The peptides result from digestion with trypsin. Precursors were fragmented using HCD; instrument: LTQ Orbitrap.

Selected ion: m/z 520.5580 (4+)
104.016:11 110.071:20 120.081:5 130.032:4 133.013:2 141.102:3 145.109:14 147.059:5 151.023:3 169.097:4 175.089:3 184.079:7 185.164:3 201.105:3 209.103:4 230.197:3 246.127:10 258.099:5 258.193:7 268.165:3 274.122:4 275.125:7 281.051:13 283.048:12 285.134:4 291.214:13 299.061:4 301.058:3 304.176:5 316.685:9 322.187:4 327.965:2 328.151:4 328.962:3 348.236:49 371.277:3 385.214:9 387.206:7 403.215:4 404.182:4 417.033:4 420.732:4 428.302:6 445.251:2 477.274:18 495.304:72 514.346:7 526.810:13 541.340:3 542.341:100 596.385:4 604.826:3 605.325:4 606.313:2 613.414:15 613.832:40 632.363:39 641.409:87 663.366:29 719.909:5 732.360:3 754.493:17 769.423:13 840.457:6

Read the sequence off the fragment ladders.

A neutral mass of 2078.203 Da follows from the precursor at m/z 520.5580 with charge 4+.

From a start of water plus a proton (19.018), the y ions read from the C-terminal end:
y1 291.214: +272.196 = K(+144.10)
y2 348.236: +57.022 = G
y3 495.304: +147.068 = F
y4 632.363: +137.059 = H
y5 769.423: +137.060 = H
y6 840.457: +71.034 = A
Going from the last y ion to the whole peptide (MH+): 1238.75 = an unresolved gap

b ions, from the N-terminus, starting at a proton (1.007):
b1 258.193: +257.186 = L/I with the terminal +144.10
b2 371.277: +113.084 = L/I
b3 428.302: +57.025 = G
b4 542.341: +114.039 = N
b5 641.409: +99.068 = V
b6 754.493: +113.084 = L/I

b 754.493 plus y 840.457 differs from the neutral mass plus two protons by 485.27 = an unresolved gap

Sequence with mass gaps: [+144.1021]-LLGNVL{485.27}AHHFGK[+144.1021]. L is written for L/I.

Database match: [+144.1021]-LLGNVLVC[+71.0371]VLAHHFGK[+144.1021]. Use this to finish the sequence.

VC[+71.0371]VL accounts for the 485.27 gap (calc. 485.267).
Total: 2078.207 Da calculated, 2078.203 Da from the precursor.

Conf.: 0.90
Assignments: y1 +K[+144.1021] at 291.214, y2 +G at 348.236, y3 +F at 495.304, y4 +H at 632.363, y4++ at 316.685, y5 +H at 769.423, y5++ at 385.214, y6 +A at 840.457, y6++ at 420.732, y7++ +L at 477.274, y8++ +V at 526.810, y9++ +C[+71.0371] at 613.832, y10++ +V at 663.366, y11++ +L at 719.909, b1 +[+144.1021]-L at 258.193, b2 +L at 371.277, b3 +G at 428.302, b4 +N at 542.341, b5 +V at 641.409, b6 +L at 754.493, y9-NH3++ at 605.325, a1 at 230.197, a4 at 514.346, a5 at 613.414, internal AH at 209.103, internal VC[+71.0371]-CO at 246.127, internal VC[+71.0371] at 274.122, internal HH at 275.125, internal HF at 285.134, internal LAH at 322.187, internal LVC[+71.0371] at 387.206, imm(H) at 110.071, imm(F) at 120.081, whole tag at 145.109